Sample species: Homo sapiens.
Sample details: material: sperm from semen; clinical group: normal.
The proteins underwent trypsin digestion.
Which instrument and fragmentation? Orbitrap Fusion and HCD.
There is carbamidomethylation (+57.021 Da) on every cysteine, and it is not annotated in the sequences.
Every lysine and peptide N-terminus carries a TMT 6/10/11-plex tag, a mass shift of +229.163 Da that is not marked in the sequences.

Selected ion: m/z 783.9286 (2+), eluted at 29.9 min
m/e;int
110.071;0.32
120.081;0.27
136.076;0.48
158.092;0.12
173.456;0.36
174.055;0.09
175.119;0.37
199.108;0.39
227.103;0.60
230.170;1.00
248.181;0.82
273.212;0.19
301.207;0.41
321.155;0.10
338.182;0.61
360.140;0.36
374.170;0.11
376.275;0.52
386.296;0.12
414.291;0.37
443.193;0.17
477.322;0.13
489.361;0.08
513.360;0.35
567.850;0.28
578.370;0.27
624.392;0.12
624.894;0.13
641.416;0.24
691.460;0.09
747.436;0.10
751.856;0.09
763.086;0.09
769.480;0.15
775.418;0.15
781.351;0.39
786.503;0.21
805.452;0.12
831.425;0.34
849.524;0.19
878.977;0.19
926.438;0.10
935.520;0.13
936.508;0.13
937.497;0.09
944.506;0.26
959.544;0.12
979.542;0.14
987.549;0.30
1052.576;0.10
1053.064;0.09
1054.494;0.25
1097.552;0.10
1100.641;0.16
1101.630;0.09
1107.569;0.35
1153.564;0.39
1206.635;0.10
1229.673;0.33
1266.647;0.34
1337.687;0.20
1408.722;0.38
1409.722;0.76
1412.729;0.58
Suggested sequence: AIVQQW[+31.9898]LEYR
Confidence: strong
Mass error: +1.4 ppm
Matched intensity: 41%
Bonds covered: 8 of 9
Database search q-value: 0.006
From protein: Eukaryotic translation elongation factor 1 epsilon-1 (EEF1E1, O43324)
Measured neutral mass: 1565.843 Da
Peak assignments:
* 175.119 = y1
* 338.182 = y2
* 926.438 = y6
* 1054.494 = y7
* 1153.564 = y8
* 1266.647 = y9
* 301.207 = b1
* 414.291 = b2
* 513.360 = b3
* 641.416 = b4
* 769.480 = b5
* 987.549 = b6
* 1229.673 = b8
* 158.092 = y1-NH3
* 321.155 = y2-NH3
* 781.351 = y5-NH3
* 624.392 = b4-NH3
* 273.212 = a1
* 386.296 = a2
* 775.418 = precursor-NH3++
* 136.076 = immonium Y
* 230.170 = intact tag